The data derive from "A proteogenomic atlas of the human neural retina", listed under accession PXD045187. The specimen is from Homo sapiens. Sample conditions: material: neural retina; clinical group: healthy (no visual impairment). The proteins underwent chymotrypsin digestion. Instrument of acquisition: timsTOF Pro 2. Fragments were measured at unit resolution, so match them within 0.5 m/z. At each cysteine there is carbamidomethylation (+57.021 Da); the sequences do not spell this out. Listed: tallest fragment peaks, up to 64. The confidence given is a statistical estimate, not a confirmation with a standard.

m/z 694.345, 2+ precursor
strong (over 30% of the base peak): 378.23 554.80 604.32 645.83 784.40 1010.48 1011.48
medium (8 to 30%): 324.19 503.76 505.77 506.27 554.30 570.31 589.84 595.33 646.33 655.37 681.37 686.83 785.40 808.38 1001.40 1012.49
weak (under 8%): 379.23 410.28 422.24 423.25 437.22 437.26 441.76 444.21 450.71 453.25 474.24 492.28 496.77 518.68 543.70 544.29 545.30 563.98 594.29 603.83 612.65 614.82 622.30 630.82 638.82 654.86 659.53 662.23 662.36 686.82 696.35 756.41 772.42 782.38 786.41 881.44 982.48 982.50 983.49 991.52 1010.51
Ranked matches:
#1 RGPVSGTEPEPVY [0.99]
Chemical formula: C61H94N16O21
Theoretical neutral mass: 1386.6779 Da
Share of listed intensity explained: 41%
Cleavages seen: 6 of 12
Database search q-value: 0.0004
Protein: Src substrate cortactin (CTTN, Q14247)
Protein positions: 434-446
Organism: Homo sapiens
Order not fixed by the main ion series: R1-V4, S5-G6, P11-Y13
Fragment matches:
- 378.23: y3
- 379.23: y3 iso1
- 410.28: b4
- 505.77: b10++
- 554.30: b6
- 604.32: y5
- 655.37: b7
- 756.41: a8
- 784.40: b8
- 785.40: b8 iso1
- 881.44: b9
- 982.50: a10
- 1010.48: b10